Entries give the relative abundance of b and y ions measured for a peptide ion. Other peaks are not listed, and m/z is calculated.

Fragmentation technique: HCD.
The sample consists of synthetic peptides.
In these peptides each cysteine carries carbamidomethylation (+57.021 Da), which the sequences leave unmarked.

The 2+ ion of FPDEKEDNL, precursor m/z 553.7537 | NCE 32
132.102/17.0 = y1
245.128/12.0 = b2
246.145/9.0 = y2
360.155/6.0 = b3
480.219/100.0 = y8^2
489.198/17.0 = b4
618.309/10.0 = y5
747.352/15.0 = y6
861.362/14.0 = b7
862.379/69.0 = y7
959.432/39.0 = y8

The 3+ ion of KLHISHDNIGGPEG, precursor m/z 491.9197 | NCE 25
302.135/2.0 = y3
473.249/2.0 = b8^2
529.791/3.0 = b9^2
558.301/7.0 = b10^2
586.812/100.0 = b11^2
635.339/6.0 = b12^2
699.860/12.0 = b13^2

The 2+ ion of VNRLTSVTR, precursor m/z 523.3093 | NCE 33
175.119/100.0 = y1
214.119/7.0 = b2
370.220/21.0 = b3
416.754/11.0 = y7^2
436.253/11.0 = b8^2
462.267/18.0 = y4
473.775/18.0 = y8^2
563.315/39.0 = y5
584.352/8.0 = b5
671.383/18.0 = b6
676.399/48.0 = y6
770.452/35.0 = b7
871.500/28.0 = b8

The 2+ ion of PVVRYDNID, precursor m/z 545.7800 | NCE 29
134.045/7.0 = y1
197.128/12.0 = b2
247.129/7.0 = y2
365.698/9.0 = b6^2
422.719/46.0 = b7^2
479.261/5.0 = b8^2
730.388/7.0 = b6
795.363/4.0 = y6
844.431/100.0 = b7
894.432/23.0 = y7
957.515/8.0 = b8
993.500/9.0 = y8

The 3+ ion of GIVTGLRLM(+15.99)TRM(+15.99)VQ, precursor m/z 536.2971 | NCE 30
147.076/3.0 = y1
171.113/26.0 = b2
270.181/8.0 = b3
371.229/4.0 = b4
533.778/1.0 = y8^2
590.320/4.0 = y9^2
618.831/43.0 = y10^2
669.355/100.0 = y11^2
718.889/82.0 = y12^2

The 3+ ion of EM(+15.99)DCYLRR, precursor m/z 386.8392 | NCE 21
175.119/1.0 = y1
222.656/2.0 = y3^2
304.187/9.0 = y4^2
384.203/21.0 = y5^2
441.716/100.0 = y6^2
515.234/5.0 = y7^2

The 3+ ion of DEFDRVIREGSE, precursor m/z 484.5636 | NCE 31
148.060/17.0 = y1
235.092/2.0 = y2
245.077/11.0 = b2
473.259/9.0 = y8^2
530.773/16.0 = y9^2
577.258/4.0 = y5
604.307/100.0 = y10^2
609.299/2.0 = b10^2
652.815/4.0 = b11^2
668.828/8.0 = y11^2
690.342/3.0 = y6
789.410/1.0 = y7

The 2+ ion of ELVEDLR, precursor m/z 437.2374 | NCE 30
175.119/12.0 = y1
243.134/16.0 = b2
288.203/100.0 = y2
316.174/8.0 = y5^2
403.230/40.0 = y3
532.273/89.0 = y4
631.341/73.0 = y5
744.425/3.0 = y6

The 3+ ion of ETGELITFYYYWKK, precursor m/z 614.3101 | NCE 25
147.113/5.0 = y1
231.098/5.0 = b2
275.208/3.0 = y2
288.119/2.0 = b3
312.679/1.0 = y4^2
394.211/3.0 = y5^2
461.287/4.0 = y3
475.742/6.0 = y6^2
530.246/2.0 = b5
549.276/15.0 = y7^2
599.800/78.0 = y8^2
624.350/8.0 = y4
656.342/83.0 = y9^2
712.884/100.0 = y10^2
777.406/11.0 = y11^2
787.414/11.0 = y5
805.916/61.0 = y12^2
856.440/6.0 = y13^2
950.477/14.0 = y6
1097.546/9.0 = y7
1198.593/14.0 = y8
1311.677/1.0 = y9

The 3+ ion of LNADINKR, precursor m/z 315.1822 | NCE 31
175.119/100.0 = y1
209.132/3.0 = y3^2
228.134/10.0 = b2
265.674/20.0 = y4^2
303.214/21.0 = y2
323.188/28.0 = y5^2
358.706/28.0 = y6^2
417.257/67.0 = y3
530.341/65.0 = y4
645.368/74.0 = y5
716.405/19.0 = y6

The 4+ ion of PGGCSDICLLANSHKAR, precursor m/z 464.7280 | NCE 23
175.119/1.0 = y1
246.156/1.0 = y2
299.507/3.0 = y8^3
337.202/2.0 = y9^3
356.696/5.0 = y6^2
372.134/5.0 = b4
374.251/2.0 = y3
390.545/24.0 = y10^3
392.215/40.0 = y7^2
428.240/8.0 = y11^3
448.757/81.0 = y8^2
459.166/4.0 = b5
505.299/92.0 = y9^2
511.310/2.0 = y4
574.193/69.0 = b6
585.314/100.0 = y10^2
598.342/3.0 = y5
641.856/8.0 = y11^2
687.277/22.0 = b7
712.385/5.0 = y6
783.422/7.0 = y7
847.307/10.0 = b8
896.506/3.0 = y8
960.391/5.0 = b9

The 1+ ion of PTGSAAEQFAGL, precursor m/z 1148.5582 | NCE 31
199.108/23.0 = b2
256.129/27.0 = b3
260.160/21.0 = y3
343.161/64.0 = b4
414.198/87.0 = b5
485.235/95.0 = b6
614.278/100.0 = b7
742.337/76.0 = b8
889.405/25.0 = b9

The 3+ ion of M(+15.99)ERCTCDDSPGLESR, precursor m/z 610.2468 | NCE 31
175.119/4.0 = y1
262.151/16.0 = y2
277.085/2.0 = b2
297.112/1.0 = b4^2
329.680/71.0 = y6^2
347.636/2.0 = b5^2
373.196/6.0 = y7^2
391.194/10.0 = y3
427.651/3.0 = b6^2
433.186/4.0 = b3
485.165/12.0 = b7^2
504.278/9.0 = y4
542.678/13.0 = b8^2
561.299/45.0 = y5
586.194/9.0 = b9^2
593.217/5.0 = b4
658.352/100.0 = y6
694.265/16.0 = b5
745.384/23.0 = y7
776.828/4.0 = y13^2
841.349/2.0 = y14^2
854.295/4.0 = b6
860.411/10.0 = y8
969.322/5.0 = b7
975.438/10.0 = y9
1084.349/13.0 = b8
1135.468/2.0 = y10
1171.381/14.0 = b9